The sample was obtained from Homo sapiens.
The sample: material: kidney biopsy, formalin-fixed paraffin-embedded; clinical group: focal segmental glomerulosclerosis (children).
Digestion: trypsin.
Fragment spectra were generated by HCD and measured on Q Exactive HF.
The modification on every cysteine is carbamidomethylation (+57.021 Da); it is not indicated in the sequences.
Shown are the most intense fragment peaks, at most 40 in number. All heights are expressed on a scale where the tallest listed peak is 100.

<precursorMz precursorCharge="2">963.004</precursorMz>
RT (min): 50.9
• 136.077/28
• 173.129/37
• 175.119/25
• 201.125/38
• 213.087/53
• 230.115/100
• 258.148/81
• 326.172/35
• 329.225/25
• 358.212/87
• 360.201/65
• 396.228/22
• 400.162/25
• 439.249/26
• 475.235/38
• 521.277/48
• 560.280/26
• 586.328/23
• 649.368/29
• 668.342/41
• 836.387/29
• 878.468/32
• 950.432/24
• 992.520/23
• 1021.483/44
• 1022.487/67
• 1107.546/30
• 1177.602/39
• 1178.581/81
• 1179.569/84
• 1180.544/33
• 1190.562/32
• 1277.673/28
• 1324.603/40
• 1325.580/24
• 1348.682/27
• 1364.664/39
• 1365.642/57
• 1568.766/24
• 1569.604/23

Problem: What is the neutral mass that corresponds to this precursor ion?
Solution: From (m/z − 1.00728) × 2 we get 1923.993 Da.

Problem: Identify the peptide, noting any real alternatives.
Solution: SLGVGYAAVDNPIFYKPN, secure, 98%

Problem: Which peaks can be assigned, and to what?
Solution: 136.077 Imm-Y, 173.129 a2, 201.125 b2, 213.087 y2-NH3, 230.115 y2, 258.148 b3, 358.212 y3, 396.228 b5-H2O, 521.277 y4, 668.342 y5, 878.468 y7, 992.520 y8, 1107.546 y9, 1277.673 y11, 1348.682 y12, 1568.766 y14